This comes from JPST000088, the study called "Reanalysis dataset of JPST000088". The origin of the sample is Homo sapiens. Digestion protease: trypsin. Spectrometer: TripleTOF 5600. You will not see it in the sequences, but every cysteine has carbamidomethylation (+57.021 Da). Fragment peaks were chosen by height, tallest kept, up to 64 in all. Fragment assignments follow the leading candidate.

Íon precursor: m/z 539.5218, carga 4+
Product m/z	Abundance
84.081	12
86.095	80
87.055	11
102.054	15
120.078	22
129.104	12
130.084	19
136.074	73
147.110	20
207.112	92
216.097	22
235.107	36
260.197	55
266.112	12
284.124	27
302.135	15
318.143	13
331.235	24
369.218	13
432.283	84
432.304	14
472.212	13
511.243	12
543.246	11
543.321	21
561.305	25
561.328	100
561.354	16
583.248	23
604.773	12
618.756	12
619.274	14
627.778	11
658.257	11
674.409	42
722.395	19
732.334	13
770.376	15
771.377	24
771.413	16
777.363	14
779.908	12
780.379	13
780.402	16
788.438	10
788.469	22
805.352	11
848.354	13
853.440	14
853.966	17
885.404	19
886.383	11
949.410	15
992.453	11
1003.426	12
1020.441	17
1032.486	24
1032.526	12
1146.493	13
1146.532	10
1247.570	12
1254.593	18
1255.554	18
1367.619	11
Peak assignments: {"147.110": "y1+ +K", "260.197": "y2+ +I", "331.235": "y3+ +A", "432.283": "y4+ +T", "561.328": "y5+ +E", "674.409": "y6+ +I", "788.438": "y7+ +N", "722.395": "y13++", "779.908": "y14++ +D", "853.440": "y15++ +F", "235.107": "b2+ +AY", "627.778": "b11++", "1367.619": "b12+ +L", "129.104": "y1-H2O+", "130.084": "y1-NH3+", "543.321": "y5-H2O+", "771.413": "y7-NH3+", "318.143": "b3-H2O+", "583.248": "b10-H2O++", "618.756": "b11-H2O++", "732.334": "b13-H2O++", "207.112": "a2+", "216.097": "int TN", "284.124": "int ETA-H2O", "302.135": "int ETA", "472.212": "int DAER", "84.081": "imm(K-NH3)", "86.095": "imm(L/I)", "87.055": "imm(N)", "102.054": "imm(E)", "120.078": "imm(F)", "136.074": "imm(Y)"}
Best match: AYTNFDAERDALNIETAIK [99%]
Mods: none; Monoisotopic mass: 2154.0593 Da; Error: -0.6 ppm; Bond coverage: 12 of 18; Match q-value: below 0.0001; Order not fixed by the main ion series: A1-Y2, T3-N4, A7-A11